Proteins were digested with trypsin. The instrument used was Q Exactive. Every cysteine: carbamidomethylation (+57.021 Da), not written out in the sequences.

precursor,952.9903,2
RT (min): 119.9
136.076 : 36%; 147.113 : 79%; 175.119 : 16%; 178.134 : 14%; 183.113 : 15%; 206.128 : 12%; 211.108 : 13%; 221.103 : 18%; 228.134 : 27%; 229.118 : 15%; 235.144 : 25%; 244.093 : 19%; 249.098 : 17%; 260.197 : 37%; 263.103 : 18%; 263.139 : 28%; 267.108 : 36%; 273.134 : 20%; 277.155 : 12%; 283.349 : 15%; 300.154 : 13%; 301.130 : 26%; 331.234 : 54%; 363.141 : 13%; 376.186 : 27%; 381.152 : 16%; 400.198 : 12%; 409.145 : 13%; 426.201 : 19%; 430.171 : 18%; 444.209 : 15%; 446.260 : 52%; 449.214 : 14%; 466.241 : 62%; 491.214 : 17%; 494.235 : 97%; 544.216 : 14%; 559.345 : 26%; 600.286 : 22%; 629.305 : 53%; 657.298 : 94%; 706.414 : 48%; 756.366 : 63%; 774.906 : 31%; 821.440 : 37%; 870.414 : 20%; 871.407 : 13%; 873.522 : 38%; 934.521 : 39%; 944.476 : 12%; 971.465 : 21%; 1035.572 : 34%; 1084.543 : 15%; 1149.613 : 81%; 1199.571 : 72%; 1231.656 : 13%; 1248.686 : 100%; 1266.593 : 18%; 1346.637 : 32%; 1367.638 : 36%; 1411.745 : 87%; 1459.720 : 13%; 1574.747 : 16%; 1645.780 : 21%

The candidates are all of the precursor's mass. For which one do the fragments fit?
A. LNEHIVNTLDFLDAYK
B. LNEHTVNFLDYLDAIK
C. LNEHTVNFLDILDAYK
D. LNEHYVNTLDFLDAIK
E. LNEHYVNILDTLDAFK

D, which is LNEHYVNTLDFLDAIK. b and y ions matched: 7 for A, 13 for B, 5 for C, 26 for D and 11 for E.

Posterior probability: 99%
Ion assignments: immonium Y at 136.076, y(1) at 147.113, b(2)-NH3 at 211.108, b(2) at 228.134, internal-LD at 229.118, internal-YV-CO at 235.144, internal-NE at 244.093, internal-EH-H2O at 249.098, y(2) at 260.197, internal-DF at 263.103, internal-YV at 263.139, internal-EH at 267.108, internal-HY-CO at 273.134, internal-LDA at 300.154, internal-HY at 301.130, y(3) at 331.234, internal-NEH-H2O at 363.141, internal-LDF at 376.186, internal-NEH at 381.152, internal-HYV at 400.198, internal-EHY at 430.171, internal-NTLD at 444.209, y(4) at 446.260, a(4) at 466.241, internal-DFLD at 491.214, b(4) at 494.235, internal-NEHY at 544.216, y(5) at 559.345, b(10)++ at 600.286, a(5) at 629.305, b(5) at 657.298, y(6) at 706.414, b(6) at 756.366, y(13)++ at 774.906, y(7) at 821.440, b(7) at 870.414, y(8) at 934.521, p-NH3++ at 944.476, b(8) at 971.465, y(9) at 1035.572, b(9) at 1084.543, y(10) at 1149.613, b(10) at 1199.571, y(11)-NH3 at 1231.656, y(11) at 1248.686, b(11) at 1346.637, y(12) at 1411.745, b(12) at 1459.720, b(13) at 1574.747, b(14) at 1645.780